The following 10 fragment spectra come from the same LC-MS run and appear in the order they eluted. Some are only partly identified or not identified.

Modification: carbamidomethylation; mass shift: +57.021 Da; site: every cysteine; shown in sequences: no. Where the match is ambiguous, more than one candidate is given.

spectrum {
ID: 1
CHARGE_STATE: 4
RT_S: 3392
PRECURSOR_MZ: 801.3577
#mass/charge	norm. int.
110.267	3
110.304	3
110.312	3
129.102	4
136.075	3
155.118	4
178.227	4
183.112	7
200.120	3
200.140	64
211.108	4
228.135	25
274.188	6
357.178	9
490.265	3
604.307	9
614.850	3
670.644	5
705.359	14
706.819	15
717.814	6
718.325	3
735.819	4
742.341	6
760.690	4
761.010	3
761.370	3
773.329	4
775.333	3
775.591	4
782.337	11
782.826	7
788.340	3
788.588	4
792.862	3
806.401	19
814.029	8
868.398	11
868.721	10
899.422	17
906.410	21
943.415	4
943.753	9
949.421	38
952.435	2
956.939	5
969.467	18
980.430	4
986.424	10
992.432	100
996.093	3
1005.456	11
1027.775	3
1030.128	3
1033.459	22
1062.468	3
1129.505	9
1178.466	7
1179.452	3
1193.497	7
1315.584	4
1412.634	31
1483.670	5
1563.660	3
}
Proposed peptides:
- NLEENYCRNPN(deam)GEKAPWCYTTNSEVR	0.98
Calculated monoisotopic mass: 3201.3880 Da
Share of listed intensity explained: 74%
Order not shown by the fragments: G12-K14, S23-E24, V25-R26
Identified fragments:
274.19	y2 +VR
490.27	y4 +SE
604.31	y5 +N
705.36	y6 +T
806.40	y7 +T
969.47	y8 +Y
1129.51	y9 +C
1315.58	y10 +W
1412.63	y11 +P
706.82	y11²⁺
1483.67	y12 +A
742.34	y12²⁺
899.42	y15²⁺ +GEK
956.94	y16²⁺ +N(deam)
1005.46	y17²⁺ +P
670.64	y17³⁺
1062.47	y18²⁺ +N
760.69	y19³⁺ +R
814.03	y20³⁺ +C
868.40	y21³⁺ +Y
906.41	y22³⁺ +N
949.42	y23³⁺ +E
992.43	y24³⁺ +E
1030.13	y25³⁺ +L
228.14	b2 +NL
357.18	b3 +E
1193.50	b9
952.44	y8-NH3
211.11	b2-NH3
200.14	a2
136.08	Y immonium

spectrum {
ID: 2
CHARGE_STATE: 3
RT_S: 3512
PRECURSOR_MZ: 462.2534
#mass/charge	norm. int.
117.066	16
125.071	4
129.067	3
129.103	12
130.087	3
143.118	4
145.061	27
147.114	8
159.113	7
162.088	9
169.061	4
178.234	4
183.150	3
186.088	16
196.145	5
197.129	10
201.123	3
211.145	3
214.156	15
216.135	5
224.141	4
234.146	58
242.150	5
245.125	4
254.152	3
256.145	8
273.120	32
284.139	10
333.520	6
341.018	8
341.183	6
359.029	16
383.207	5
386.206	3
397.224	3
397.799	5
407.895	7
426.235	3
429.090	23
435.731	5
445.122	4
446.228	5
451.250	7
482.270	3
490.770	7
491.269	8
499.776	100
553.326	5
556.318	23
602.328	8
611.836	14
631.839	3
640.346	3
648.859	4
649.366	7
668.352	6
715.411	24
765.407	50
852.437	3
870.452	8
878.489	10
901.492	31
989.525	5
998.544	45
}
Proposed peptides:
- SGQLPWLRPDSK at M+1	0.99
Calculated monoisotopic mass: 1382.7306 Da
Share of listed intensity explained: 76%
Order not shown by the fragments: P9-D10
Identified fragments:
147.11	y1 +K
234.15	y2 +S
446.23	y4 +PD
602.33	y5 +R
715.41	y6 +L
901.49	y7 +W
451.25	y7²⁺
998.54	y8 +P
499.78	y8²⁺
556.32	y9²⁺ +L
648.86	y11²⁺ +GQ
145.06	b2 +SG
273.12	b3 +Q
386.21	b4 +L
129.10	y1-H2O
130.09	y1-NH3
216.14	y2-H2O
490.77	y8-H2O²⁺
611.84	y10-NH3²⁺
640.35	y11-NH3²⁺
117.07	a2
245.13	a3
183.15	int LP-CO
186.09	int GQ
211.15	int LP
214.16	int QL-CO
242.15	int QL
256.15	int PW-CO
284.14	int PW
397.22	int LPW
482.27	int LRPD
553.33	int PWLR
765.41	int PWLRPD
491.27	y8-H2O²⁺ iso1
649.37	y11²⁺ iso1

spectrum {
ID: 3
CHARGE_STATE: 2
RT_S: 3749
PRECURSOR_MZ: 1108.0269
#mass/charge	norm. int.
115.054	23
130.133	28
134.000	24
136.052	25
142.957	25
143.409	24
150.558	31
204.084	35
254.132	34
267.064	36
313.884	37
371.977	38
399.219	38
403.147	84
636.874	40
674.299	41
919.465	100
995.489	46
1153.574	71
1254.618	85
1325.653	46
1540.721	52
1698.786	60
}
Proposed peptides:
- SEDALGTSQATSFGSLQCQVK at M+1	0.90
Calculated monoisotopic mass: 2213.0270 Da
Share of listed intensity explained: 42%
Order not shown by the fragments: S1-A4, L5-T7, S8-Q9, S12-F13, G14-K21
Identified fragments:
919.47	y8
1153.57	y10 +SF
1254.62	y11 +T
1325.65	y12 +A
403.15	b4
674.30	b7 +LGT

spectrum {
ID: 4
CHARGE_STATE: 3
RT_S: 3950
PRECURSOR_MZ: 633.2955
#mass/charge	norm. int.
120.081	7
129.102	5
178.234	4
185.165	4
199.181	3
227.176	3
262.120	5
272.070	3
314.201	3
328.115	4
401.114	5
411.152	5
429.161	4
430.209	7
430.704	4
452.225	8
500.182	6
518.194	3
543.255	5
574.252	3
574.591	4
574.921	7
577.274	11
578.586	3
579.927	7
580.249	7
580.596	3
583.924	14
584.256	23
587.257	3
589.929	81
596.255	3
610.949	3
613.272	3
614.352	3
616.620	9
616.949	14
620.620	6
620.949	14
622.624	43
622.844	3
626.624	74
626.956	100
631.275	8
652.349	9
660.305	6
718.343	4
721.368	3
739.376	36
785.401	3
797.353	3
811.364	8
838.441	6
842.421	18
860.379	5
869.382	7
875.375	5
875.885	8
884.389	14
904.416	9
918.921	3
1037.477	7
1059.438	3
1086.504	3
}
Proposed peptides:
- ECEVLPDDTVSSLYNR at M+1	0.90
Calculated monoisotopic mass: 1895.8571 Da
Share of listed intensity explained: 31%
Order not shown by the fragments: E1-V4, P6-T9, S12-L13, Y14-R16
Identified fragments:
452.23	y3 +YNR
652.35	y5 +SL
739.38	y6 +S
838.44	y7 +V
518.19	b4
631.28	b5 +L
1059.44	b9
721.37	y6-H2O
1037.48	y9-NH3
875.89	y15-NH3²⁺
272.07	b2-H2O
401.11	b3-H2O
500.18	b4-H2O
613.27	b5-H2O
626.96	precursor-H2O³⁺
328.12	int PDD
429.16	int PDDT

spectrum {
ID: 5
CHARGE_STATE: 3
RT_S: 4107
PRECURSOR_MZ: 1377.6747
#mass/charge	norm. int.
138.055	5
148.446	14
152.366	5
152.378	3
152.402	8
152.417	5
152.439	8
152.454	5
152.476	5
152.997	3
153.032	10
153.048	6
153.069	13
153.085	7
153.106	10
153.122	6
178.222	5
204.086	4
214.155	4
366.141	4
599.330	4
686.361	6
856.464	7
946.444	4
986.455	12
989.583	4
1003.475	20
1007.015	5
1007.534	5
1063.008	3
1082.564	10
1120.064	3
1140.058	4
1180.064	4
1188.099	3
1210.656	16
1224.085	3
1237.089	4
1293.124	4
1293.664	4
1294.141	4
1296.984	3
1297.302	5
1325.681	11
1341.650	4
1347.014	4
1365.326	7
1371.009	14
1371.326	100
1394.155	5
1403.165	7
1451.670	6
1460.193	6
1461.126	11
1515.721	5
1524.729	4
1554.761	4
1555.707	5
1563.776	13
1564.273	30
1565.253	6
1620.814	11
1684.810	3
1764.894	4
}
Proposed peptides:
- QIAECCKLPTTLELGHCIIHAENDDKPEGLSPNVNR at M+2	0.70
- QIAECCKLPTTLELGHCIIHAEN(deam)DDKPEGLSPNVNR at M+1	0.20
The extra dalton could be deamidation or an isotope peak.
Identified fragments under the best match:
599.33	y5
686.36	y6 +S
856.46	y8 +GL
1082.56	y10 +PE
1210.66	y11 +K
1325.68	y12 +D
1554.76	y14 +ND
946.44	y17²⁺ +HAE
1293.12	y23²⁺
1563.78	y28²⁺
1003.48	b8
1063.01	b18²⁺
1188.10	b20²⁺ +IH
1460.19	b25²⁺
986.46	b8-NH3
1394.16	b24-NH3²⁺
1451.67	b25-NH3²⁺
1515.72	b26-NH3²⁺
214.16	a2
1371.01	precursor-H2O³⁺
1371.33	precursor-NH3³⁺
1564.27	y28²⁺ iso1

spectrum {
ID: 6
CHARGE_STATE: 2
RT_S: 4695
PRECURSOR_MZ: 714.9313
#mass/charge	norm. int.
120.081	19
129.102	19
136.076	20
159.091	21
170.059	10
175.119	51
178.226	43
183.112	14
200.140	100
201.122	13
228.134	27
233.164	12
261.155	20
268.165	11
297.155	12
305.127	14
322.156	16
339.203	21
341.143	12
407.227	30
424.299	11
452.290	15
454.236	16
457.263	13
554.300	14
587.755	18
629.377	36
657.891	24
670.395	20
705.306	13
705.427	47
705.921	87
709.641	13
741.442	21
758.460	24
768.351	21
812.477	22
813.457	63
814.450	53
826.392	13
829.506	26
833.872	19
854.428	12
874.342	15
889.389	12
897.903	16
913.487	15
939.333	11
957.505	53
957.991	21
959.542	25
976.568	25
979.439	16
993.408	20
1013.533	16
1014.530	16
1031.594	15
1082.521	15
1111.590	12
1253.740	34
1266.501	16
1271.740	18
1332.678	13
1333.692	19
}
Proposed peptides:
- LGPLAFAGLSGLRR at M+1	0.99
Calculated monoisotopic mass: 1426.8409 Da
Share of listed intensity explained: 34%
Order not shown by the fragments: L4-A5, G8-R13
Identified fragments:
175.12	y1 +R
758.46	y7
829.51	y8 +A
976.57	y9 +F
629.38	y12²⁺ +PLA
657.89	y13²⁺ +G
268.17	b3 +LGP
452.29	b5 +LA
670.40	b7 +FA
1253.74	b13
741.44	y7-NH3
812.48	y8-NH3
959.54	y9-NH3
705.43	precursor-H2O²⁺
705.92	precursor-NH3²⁺
339.20	int GPLA
120.08	F immonium

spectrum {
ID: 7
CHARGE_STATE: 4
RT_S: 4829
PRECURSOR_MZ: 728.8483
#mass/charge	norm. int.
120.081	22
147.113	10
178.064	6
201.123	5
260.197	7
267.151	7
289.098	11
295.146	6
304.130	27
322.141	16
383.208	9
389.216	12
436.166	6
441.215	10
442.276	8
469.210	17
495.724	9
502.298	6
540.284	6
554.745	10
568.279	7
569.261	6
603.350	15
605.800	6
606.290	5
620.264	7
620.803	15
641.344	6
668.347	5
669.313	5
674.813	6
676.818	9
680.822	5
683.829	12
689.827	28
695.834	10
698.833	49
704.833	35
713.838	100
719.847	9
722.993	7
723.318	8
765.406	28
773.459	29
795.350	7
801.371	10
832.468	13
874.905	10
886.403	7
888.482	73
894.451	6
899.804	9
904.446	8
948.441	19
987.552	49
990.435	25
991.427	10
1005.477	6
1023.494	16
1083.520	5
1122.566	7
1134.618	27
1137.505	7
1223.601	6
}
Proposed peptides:
- CTASNVLGSATHDFQVTVEEPPHWTK at M+1	0.70
- CTASN(deam)VLGSATHDFQVTVEEPPHWTK	0.20
The extra dalton could be deamidation or an isotope peak.
Identified fragments under the best match:
147.11	y1 +K
668.35	y5
765.41	y6 +P
383.21	y6²⁺
894.45	y7 +E
1023.49	y8 +E
1122.57	y9 +V
1223.60	y10 +T
1083.52	y19²⁺
795.35	b15²⁺
1005.48	y8-H2O
886.40	b17-H2O²⁺
120.08	F immonium

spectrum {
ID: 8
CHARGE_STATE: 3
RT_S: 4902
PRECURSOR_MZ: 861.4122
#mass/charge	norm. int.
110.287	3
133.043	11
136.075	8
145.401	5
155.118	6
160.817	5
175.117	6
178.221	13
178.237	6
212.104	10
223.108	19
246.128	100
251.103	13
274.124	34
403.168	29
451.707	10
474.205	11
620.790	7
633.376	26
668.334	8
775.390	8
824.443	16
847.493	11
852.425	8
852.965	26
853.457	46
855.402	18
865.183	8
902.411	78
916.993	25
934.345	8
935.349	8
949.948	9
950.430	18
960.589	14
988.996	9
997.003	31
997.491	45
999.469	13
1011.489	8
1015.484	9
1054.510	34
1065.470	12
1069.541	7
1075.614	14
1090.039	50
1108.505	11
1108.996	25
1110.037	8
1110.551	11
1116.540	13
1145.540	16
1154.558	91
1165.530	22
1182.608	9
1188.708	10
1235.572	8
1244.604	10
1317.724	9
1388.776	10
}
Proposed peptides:
- CIEADCGQMQAELDLTISAATRK at M+1	0.99
Calculated monoisotopic mass: 2580.1982 Da
Share of listed intensity explained: 52%
Order not shown by the fragments: C1-I2, G7-Q8, M9-Q10, T16-I17, S18-K23
Identified fragments:
633.38	y6
847.49	y8 +TI
960.59	y9 +L
1075.61	y10 +D
1188.71	y11 +L
1317.72	y12 +E
1388.78	y13 +A
824.44	y15²⁺ +MQ
916.99	y17²⁺ +GQ
997.00	y18²⁺ +C
1054.51	y19²⁺ +D
1090.04	y20²⁺ +A
1154.56	y21²⁺ +E
274.12	b2 +CI
403.17	b3 +E
474.21	b4 +A
934.35	b8
1145.54	y21-H2O²⁺
133.04	a1
246.13	a2
855.40	precursor-NH3³⁺
935.35	b8 iso1

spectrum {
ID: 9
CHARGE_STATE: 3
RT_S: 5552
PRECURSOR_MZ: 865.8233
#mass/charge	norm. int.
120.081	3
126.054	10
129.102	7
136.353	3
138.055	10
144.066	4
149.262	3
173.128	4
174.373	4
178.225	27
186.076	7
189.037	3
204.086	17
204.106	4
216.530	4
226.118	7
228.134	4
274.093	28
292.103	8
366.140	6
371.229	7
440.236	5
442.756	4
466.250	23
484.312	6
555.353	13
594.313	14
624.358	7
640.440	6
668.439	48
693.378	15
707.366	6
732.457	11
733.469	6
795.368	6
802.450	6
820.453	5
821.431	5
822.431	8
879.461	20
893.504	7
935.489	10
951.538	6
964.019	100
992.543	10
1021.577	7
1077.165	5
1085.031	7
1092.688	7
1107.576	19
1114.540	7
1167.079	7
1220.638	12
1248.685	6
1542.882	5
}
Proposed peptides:
- KEILALPPTGPGSLLDLWVQPHGR at M+1	0.90
Calculated monoisotopic mass: 2593.4380 Da
Share of listed intensity explained: 53%
Order not shown by the fragments: K1-I3, P7-L14, P21-R24
Identified fragments:
466.25	y4
594.31	y5 +Q
693.38	y6 +V
879.46	y7 +W
440.24	y7²⁺
992.54	y8 +L
1107.58	y9 +D
1220.64	y10 +L
964.02	y18²⁺
371.23	b3 +KEI
484.31	b4 +L
555.35	b5 +A
668.44	b6 +L
951.54	b18²⁺
640.44	a6
226.12	int QP
228.13	int VQ

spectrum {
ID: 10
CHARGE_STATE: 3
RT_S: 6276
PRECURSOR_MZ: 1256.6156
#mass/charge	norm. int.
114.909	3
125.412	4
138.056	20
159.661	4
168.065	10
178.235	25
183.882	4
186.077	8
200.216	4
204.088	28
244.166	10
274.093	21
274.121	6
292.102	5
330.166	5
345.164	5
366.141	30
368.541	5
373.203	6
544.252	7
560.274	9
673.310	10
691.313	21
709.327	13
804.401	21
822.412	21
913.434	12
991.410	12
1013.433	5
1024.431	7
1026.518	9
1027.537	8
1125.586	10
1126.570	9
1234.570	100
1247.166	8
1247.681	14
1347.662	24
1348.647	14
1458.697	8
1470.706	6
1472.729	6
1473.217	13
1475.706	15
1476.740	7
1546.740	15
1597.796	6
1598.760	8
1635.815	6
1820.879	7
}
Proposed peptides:
- SLEMTFIPTVEDTGN(deam)VLVCLAQLPIDEMEFEPK at M+1	0.85
- SLEMTFIPTVEDTGNVLVCLAQLPIDEMEFEPK at M+2	0.05
The extra dalton could be deamidation or an isotope peak.
Calculated monoisotopic mass: 3765.8079 Da
Share of listed intensity explained: 46%
Order not shown by the fragments: S1-E3, M4-F6, P8-L20, P24-I25, D26-F30, P32-K33
Identified fragments under the best match:
244.17	y2 +PK
373.20	y3 +E
1024.43	y8
1234.57	y10 +PI
1347.66	y11 +L
1475.71	y12 +Q
1546.74	y13 +A
1473.22	y26²⁺
330.17	b3 +SLE
709.33	b6 +MTF
822.41	b7 +I
1458.70	y12-NH3
544.25	b5-H2O
691.31	b6-H2O
804.40	b7-H2O
274.12	int CL

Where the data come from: Digestion of the proteins employed trypsin. The mass spectrometer used was Orbitrap Fusion Lumos, with HCD as the fragmentation method.